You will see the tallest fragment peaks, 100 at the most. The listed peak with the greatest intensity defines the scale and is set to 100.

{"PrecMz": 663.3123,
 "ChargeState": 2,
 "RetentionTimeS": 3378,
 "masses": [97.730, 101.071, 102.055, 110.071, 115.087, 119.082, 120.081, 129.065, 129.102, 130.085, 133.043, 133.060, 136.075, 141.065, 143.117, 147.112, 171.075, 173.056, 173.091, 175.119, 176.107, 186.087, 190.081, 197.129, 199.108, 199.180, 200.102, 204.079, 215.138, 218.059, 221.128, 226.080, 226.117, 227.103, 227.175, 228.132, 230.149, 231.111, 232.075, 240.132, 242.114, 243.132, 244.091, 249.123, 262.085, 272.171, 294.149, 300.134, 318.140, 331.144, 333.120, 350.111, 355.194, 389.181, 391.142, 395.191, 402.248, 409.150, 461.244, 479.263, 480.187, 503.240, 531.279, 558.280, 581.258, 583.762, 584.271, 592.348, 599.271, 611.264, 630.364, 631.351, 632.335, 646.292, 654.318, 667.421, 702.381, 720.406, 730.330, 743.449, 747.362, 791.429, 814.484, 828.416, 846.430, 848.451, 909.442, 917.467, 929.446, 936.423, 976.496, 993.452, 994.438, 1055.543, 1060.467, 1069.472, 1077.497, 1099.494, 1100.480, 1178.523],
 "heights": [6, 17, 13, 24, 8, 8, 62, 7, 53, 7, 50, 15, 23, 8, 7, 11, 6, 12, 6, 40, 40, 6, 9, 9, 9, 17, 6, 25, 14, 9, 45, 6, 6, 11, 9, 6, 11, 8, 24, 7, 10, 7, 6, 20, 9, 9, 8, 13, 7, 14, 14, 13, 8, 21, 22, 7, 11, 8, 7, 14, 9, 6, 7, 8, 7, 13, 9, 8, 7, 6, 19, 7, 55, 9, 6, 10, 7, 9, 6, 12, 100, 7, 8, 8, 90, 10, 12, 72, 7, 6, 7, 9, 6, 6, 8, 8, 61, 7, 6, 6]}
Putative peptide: FTC[+57.0215]AVDTENIR, probability 0.99
Mods: carbamidomethylation on C3
Chemical formula: C55H88N16O20S
Theoretical neutral mass: 1324.6082 Da
Intensity explained: 51%
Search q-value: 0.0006
Specificity: one end was not made by the enzyme
Fragment annotation:
mz,ion
102.06,imm(E)
120.08,imm(F)
133.04,imm(C(cam))
175.12,y1
204.08,C[+57.0215]A-CO internal
221.13,a2
226.08,EN-H2O internal
228.13,NI internal
231.11,b2-H2O
232.08,C[+57.0215]A internal
244.09,EN internal
249.12,b2
262.09,TC[+57.0215] internal
331.14,C[+57.0215]AV internal
333.12,TC[+57.0215]A internal
391.14,b3-H2O
402.25,y3
409.15,b3
480.19,b4
581.26,y10-NH3^2+
632.34,y5
730.33,y6-NH3
747.36,y6
828.42,y7-H2O
846.43,y7
917.47,y8
1060.47,y9-NH3
1077.50,y9

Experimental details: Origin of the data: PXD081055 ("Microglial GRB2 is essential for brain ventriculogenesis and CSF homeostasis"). Sample: Mus musculus. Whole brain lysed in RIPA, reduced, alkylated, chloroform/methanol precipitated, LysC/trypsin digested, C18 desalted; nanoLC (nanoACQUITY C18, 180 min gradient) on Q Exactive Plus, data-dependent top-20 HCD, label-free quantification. Recorded for this sample: material: whole brain; genotype: microglia-specific Grb2 knockout (Cx3cr1-Cre Grb2 fl/fl); health: hydrocephalus. Protein cleavage by trypsin. The instrument was Q Exactive Plus, and the fragmentation method was HCD.